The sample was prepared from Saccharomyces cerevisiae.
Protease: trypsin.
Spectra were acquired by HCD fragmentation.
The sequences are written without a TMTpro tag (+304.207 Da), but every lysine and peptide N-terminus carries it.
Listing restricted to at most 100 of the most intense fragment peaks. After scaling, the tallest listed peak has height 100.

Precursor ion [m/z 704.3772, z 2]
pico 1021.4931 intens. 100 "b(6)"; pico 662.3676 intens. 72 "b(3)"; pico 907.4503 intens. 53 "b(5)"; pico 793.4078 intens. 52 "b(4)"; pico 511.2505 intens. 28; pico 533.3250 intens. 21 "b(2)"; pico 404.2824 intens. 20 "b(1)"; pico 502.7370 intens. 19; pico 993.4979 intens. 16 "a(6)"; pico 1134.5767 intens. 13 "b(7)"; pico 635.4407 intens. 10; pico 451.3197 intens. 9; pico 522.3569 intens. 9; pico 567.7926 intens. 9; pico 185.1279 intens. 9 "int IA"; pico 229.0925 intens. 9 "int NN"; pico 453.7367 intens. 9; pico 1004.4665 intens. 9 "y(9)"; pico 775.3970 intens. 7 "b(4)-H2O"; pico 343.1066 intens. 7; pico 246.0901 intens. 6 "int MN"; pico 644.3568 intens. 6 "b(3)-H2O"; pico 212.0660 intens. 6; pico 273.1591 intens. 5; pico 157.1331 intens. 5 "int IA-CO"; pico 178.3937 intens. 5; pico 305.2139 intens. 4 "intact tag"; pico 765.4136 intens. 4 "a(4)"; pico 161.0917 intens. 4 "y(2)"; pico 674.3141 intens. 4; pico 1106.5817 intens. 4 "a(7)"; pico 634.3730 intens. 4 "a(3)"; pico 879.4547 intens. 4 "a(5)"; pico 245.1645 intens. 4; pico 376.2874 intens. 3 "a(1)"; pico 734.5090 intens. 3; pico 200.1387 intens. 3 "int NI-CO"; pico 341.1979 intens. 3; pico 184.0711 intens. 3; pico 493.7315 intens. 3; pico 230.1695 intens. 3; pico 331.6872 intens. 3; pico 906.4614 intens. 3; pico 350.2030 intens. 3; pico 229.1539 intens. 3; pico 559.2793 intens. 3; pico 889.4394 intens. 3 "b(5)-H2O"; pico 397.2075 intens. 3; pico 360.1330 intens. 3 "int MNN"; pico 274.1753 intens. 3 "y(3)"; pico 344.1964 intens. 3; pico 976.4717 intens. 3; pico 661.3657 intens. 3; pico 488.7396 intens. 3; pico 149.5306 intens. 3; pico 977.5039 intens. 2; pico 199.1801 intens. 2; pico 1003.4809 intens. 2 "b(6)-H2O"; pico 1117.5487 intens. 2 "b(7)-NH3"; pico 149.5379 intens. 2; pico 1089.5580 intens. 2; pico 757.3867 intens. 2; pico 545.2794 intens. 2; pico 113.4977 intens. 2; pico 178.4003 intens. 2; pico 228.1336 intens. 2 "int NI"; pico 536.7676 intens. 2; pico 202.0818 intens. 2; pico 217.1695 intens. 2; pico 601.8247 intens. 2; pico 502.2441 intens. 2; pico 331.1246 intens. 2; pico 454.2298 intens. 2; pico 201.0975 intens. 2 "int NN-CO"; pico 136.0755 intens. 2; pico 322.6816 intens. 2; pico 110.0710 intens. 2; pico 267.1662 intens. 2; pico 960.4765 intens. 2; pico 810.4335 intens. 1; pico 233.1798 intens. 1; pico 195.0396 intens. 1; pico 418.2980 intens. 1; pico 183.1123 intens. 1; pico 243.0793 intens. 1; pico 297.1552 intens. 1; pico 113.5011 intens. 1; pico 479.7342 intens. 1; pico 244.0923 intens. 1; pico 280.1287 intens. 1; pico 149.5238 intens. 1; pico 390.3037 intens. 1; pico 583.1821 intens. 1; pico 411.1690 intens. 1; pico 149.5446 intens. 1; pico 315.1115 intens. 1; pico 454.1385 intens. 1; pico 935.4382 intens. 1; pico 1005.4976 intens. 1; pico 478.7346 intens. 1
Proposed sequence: VEEMNNIIAA (prob. 99%)
Modified residues: only the fixed ones; Calculated mass: 1406.7400 Da; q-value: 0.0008; Neutral mass: 1406.740 Da; Cleavage: one end was not made by the enzyme; Residues the ladder does not order: none